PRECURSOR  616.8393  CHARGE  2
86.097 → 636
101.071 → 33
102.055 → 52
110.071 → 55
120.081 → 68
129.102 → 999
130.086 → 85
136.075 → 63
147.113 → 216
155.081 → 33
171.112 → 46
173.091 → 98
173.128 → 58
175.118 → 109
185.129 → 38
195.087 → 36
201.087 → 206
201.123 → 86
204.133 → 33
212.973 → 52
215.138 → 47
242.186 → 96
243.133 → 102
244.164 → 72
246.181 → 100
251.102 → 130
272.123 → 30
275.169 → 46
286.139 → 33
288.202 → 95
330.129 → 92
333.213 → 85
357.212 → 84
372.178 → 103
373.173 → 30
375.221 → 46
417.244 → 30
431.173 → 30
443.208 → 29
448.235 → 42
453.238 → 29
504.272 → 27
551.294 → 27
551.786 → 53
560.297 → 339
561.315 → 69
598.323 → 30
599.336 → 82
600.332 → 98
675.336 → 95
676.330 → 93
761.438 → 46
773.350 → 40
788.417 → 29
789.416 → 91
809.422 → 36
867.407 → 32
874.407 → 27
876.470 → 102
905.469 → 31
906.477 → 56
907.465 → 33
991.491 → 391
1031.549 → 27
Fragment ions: 147.113 y1, 246.181 y2, 333.213 y3, 448.235 y4, 761.438 y7, 876.470 y8, 991.491 y9, 560.297 y10++, 242.186 b2, 357.212 b3, 129.102 y1-H2O, 130.086 y1-NH3, 551.294 y10-H2O++, 551.786 y10-NH3++, 431.173 internal DDSI, 86.097 imm L/I
Candidates, best first:
* IKDDSIIDSVK	99%
Mods: none
Matched intensity: 54%
Bonds covered: 8 of 10
From protein: PDZ domain-containing protein GIPC2 (GIPC2, Q1JQD4)
Protein positions: 144-154
Organism: Bos taurus
Neutral mass: 1231.664 Da

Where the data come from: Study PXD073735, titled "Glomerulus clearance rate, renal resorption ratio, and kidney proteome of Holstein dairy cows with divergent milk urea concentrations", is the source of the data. The sample is from Bos taurus. Sample conditions: strain: German Holstein; material: kidney cortex and medulla; medium: total mixed ration, 15% crude protein. Proteins were subjected to digestion with trypsin. Instrument | Q Exactive HF.